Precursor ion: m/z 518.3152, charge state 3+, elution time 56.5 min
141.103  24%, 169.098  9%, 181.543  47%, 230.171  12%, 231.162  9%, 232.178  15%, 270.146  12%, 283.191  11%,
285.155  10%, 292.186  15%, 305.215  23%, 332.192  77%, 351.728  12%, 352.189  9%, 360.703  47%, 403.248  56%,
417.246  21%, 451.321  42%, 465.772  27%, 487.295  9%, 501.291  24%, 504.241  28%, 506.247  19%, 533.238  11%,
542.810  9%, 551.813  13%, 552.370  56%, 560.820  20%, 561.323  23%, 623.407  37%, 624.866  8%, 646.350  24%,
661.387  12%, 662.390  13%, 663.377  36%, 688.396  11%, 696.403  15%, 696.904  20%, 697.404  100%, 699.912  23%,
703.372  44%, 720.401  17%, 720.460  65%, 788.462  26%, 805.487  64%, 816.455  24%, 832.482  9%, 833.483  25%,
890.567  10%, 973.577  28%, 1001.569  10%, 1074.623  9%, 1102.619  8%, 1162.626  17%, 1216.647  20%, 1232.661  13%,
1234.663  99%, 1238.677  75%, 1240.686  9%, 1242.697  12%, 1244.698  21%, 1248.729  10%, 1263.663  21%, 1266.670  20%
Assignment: (tmtpro)-RSN(deam)GLPATK(tmtpro) [95%]
Molecular formula: C55[13C]14H119N15[15N]4O20
Calculated mass: 1551.9230 Da
Matched intensity: 48%
Bond coverage: 7 of 8
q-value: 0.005
From protein: Protein piccolo (Pclo, Q9QYX7)
Position in protein: 2402-2410
Precursor neutral mass: 1551.924 Da
Residues whose order the peaks leave open: S2-N3
Assigned peaks: {"y1+": 451.321, "y2+": 552.370, "y3+": 623.407, "y4+": 720.460, "y6+": 890.567, "b1++": 231.162, "b3+": 663.377, "b3++": 332.192, "b4+": 720.401, "b4++": 360.703, "b5+": 833.483, "b5++": 417.246, "b6++": 465.772, "b7+": 1001.569, "b7++": 501.291, "b8+": 1102.619, "b8++": 551.813, "y4-H2O++": 351.728, "y8-H2O+": 1074.623, "b3-NH3+": 646.350, "b4-NH3+": 703.372, "b4-NH3++": 352.189, "b5-NH3+": 816.455, "b8-H2O++": 542.810, "a5+": 805.487, "a7+": 973.577, "internal PAT": 270.146, "whole tag": 305.215}

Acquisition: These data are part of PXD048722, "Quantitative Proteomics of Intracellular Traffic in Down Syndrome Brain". The sample derives from Mus musculus. The study asks whether chronic fluoxetine treatment in young adulthood changes the synaptic proteome of the cerebral cortex in the Ts65Dn Down syndrome mouse model compared with euploid littermates. Male trisomic and euploid mice received fluoxetine or water from 28 to 88 days of age (4 per group), and synaptic fractions were compared by multiplexed quantitative proteomics. The protease here was trypsin. These spectra were measured on Orbitrap Fusion.